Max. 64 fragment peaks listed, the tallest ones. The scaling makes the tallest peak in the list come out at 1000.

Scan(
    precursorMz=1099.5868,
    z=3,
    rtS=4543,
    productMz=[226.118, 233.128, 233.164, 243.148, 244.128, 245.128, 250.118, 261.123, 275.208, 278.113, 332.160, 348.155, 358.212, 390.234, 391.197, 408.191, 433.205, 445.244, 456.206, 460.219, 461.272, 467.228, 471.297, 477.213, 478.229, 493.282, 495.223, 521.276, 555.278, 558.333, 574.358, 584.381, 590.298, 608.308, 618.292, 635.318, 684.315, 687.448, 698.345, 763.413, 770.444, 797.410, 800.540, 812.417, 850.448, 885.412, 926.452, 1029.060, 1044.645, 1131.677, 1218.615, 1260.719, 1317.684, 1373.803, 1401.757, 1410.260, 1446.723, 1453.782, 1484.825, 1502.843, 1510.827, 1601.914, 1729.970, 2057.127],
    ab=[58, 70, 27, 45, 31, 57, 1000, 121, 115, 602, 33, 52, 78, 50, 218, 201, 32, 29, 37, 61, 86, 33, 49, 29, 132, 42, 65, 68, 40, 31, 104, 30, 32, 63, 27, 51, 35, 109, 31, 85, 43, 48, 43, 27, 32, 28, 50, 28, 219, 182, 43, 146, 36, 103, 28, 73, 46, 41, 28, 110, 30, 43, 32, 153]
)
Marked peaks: 275.208 is y2, 390.234 is y3, 461.272 is y4, 574.358 is y5, 1044.645 is y9, 1131.677 is y10, 1260.719 is y11, 1373.803 is y12, 1502.843 is y13, 1601.914 is y14, 1729.970 is y16, 2057.127 is y19, 1029.060 is y19^2+, 1410.260 is y25^2+, 1453.782 is y26^2+, 278.113 is b2, 391.197 is b3, 478.229 is b4, 885.412 is b7, 1484.825 is y13-H2O, 1401.757 is y25-NH3^2+, 460.219 is b4-H2O, 250.118 is a2, 233.128 is int. PY-CO, 244.128 is int. DK, 245.128 is int. PF, 261.123 is int. PY, 332.160 is int. SPF, 348.155 is int. SPY, 358.212 is int. PFI, 408.191 is int. PYF, 445.244 is int. SPFI, 456.206 is int. PETGA, 471.297 is int. PFIL, 495.223 is int. SPYF, 521.276 is int. PYFI, 555.278 is int. PETGAV, 584.381 is int. PFILL, 635.318 is int. PYFIN, 763.413 is int. PYFINK
Proposed peptide: (cam)-GYLSPYFINKPETGAVELESPFILLADKK
Posterior probability: 75%
Precursor neutral mass: 3295.739 Da

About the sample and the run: The specimen is from Escherichia coli. Digestion was done with trypsin. Instrument: Q Exactive (fragmentation by HCD).